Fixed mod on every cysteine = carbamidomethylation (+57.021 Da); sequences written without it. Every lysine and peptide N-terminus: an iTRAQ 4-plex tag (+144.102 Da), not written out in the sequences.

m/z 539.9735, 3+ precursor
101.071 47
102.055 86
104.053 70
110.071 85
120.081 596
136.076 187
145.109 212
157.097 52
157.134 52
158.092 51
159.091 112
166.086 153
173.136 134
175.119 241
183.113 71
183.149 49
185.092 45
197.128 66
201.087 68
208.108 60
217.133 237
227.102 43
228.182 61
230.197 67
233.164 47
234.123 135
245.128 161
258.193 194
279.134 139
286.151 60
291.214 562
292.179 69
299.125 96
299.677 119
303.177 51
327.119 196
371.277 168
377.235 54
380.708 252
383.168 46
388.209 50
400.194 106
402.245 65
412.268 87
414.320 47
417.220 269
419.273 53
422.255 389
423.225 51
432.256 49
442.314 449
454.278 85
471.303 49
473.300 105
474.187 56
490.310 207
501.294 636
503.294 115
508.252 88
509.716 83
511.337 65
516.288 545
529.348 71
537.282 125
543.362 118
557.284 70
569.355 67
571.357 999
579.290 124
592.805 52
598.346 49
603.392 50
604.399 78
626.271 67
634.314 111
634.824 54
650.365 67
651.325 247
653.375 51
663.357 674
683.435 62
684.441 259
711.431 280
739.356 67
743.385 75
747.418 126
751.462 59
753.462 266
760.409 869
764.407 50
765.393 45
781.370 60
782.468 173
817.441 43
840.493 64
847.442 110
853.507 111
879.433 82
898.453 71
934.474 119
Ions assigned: y1 +R = 175.119; y2 +Q = 303.177; y3 +N = 417.220; y4 +V = 516.288; y5 +F = 663.357; y6 +P = 760.409; y6 2+ = 380.708; y7 +S = 847.442; y8 +S = 934.474; b1 +L = 258.193; b2 +L = 371.277; b3 +A = 442.314; b4 +E = 571.357; b5 +L = 684.441; y1-NH3 = 158.092; y2-NH3 = 286.151; y3-NH3 = 400.194; y6-NH3 = 743.385; b6-H2O = 753.462; b7-H2O = 840.493; a1 = 230.197; a3 = 414.320; a4 = 543.362; internal SP-CO = 157.097; internal SP = 185.092; internal AE = 201.087; internal PF-CO = 217.133; internal PF = 245.128; imm Q = 101.071; imm E = 102.055; imm F = 120.081; intact tag = 145.109
Candidate sequences:
- LLAELSSPFVNQR: 0.99
PTMs: only the fixed ones | Chemical formula: C70[13C]3H120N19[15N]O21 | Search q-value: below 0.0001 | From protein: TLC domain-containing protein 4 (Tlcd4, Q8CGF5) | Organism: Mus musculus | Residues whose order the peaks leave open: none

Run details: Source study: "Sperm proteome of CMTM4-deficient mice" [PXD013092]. Taxon: Mus musculus. Sample conditions: material: sperm; itraq mix: Cmtm4 knockout and wild type. Protease: trypsin. The instrument was Q Exactive.